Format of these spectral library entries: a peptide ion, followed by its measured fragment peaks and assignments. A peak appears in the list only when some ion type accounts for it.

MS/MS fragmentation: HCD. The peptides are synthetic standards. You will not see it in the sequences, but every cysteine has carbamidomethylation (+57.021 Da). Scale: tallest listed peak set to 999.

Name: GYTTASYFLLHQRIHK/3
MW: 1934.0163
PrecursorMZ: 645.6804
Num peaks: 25
120.0808 72 imm F
129.1024 302 y1-H2O
130.0863 81 y1-NH3
136.0759 382 imm Y
147.1130 156 y1
185.0924 108 int. TT-H2O
193.0972 846 a2
203.1027 62 int. TT
221.0921 309 b2
284.1722 56 y2
304.1301 61 b3-H2O
322.1383 123 b3
405.1772 101 b4-H2O
596.3619 71 y9^2
596.8644 74 y9^2 iso1
639.6772 540 precursor-H2O^3
677.8921 106 y10^2
681.4195 77 y5
721.4076 426 y11^2
756.9257 668 y12^2
807.4494 712 y13^2
807.9509 775 y13^2 iso1
818.4778 122 y6
848.9676 140 y14-H2O^2
857.9761 999 y14^2
Match confidence: 0.99

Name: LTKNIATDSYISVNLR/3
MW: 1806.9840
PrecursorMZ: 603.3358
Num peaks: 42
136.0760 228 imm Y
175.1192 27 y1
187.1444 23 a2
201.1236 22 int. IS
215.1393 31 b2
217.0820 21 int. TD
223.1079 29 int. SY-CO
228.1344 13 int. NI
249.1600 33 int. YI-CO
251.1029 18 int. SY
277.1552 14 int. YI
288.2032 17 y2
294.6772 12 y5^2
304.1138 14 int. TDS
351.2193 55 y6^2
402.2464 97 y3
420.2356 16 b8-H2O^2
429.2407 37 b8^2
457.2777 20 b4
463.7514 63 b9-H2O^2
472.7566 55 b9^2
501.3150 173 y4
545.2828 43 b10-H2O^2
554.2879 26 b10^2
570.3654 41 b5
571.3207 43 y5-NH3
588.3470 999 y5
641.3989 48 b6
701.4313 480 y6
742.4464 24 b7
797.4344 18 y14^2
839.4589 11 b8-H2O
847.9595 16 y15^2
857.4752 33 b8
864.4957 85 y7
926.4961 64 b9-H2O
944.5062 75 b9
951.5276 40 y8
1066.5524 23 y9
1089.5598 40 b10-H2O
1107.5695 114 b10
1167.6035 13 y10
Match confidence: 0.99

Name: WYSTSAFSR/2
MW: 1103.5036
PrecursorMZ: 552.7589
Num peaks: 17
120.0803 26 imm F
136.0759 77 imm Y
159.0915 192 imm W
175.1185 58 y1
262.1505 56 y2
322.1548 522 a2
350.1496 146 b2
409.2207 79 y3
437.1834 49 b3
480.2558 76 y4
544.2433 279 precursor-NH3^2
567.2894 119 y5
668.3372 194 y6
737.3571 34 y7-H2O
755.3682 999 y7
900.4213 23 y8-H2O
918.4324 250 y8
Match confidence: 0.99